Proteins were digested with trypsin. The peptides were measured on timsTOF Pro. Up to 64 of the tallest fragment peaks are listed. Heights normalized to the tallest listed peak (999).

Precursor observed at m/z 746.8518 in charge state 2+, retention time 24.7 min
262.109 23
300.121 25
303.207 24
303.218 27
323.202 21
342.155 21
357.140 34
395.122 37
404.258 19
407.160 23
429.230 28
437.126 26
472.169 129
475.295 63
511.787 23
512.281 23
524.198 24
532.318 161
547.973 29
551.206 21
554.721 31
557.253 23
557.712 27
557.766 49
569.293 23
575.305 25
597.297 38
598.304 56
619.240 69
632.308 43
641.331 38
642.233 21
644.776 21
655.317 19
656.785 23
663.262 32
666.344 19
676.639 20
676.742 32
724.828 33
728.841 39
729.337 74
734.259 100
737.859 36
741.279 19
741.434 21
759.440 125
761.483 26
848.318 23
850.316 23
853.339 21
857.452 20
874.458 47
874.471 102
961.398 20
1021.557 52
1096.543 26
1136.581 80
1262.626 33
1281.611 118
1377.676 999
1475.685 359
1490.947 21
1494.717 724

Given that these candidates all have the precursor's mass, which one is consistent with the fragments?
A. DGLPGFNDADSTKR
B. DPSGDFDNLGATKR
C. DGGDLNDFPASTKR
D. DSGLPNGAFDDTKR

The answer is DPSGDFDNLGATKR, option B. Compare the matched b and y ions: 3 for A, 17 for B, 4 for C and 3 for D.

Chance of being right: 99%
Annotation: y13+ (1377.676), y5+ (532.318), b5+ (472.169), y7+ (759.440), y8+ (874.471), b7+ (734.259), y10+ (1136.581), b6+ (619.240), y4+ (475.295), y9+ (1021.557), y12-NH3++ (632.308), y11++ (597.297), prec-H2O++ (737.859), b4+ (357.140), y12-H2O+ (1262.626), y8-NH3++ (429.230), y2+ (303.218), b3+ (300.121), b8+ (848.318), y7-H2O+ (741.434), b9+ (961.398), y8-NH3+ (857.452), y3+ (404.258)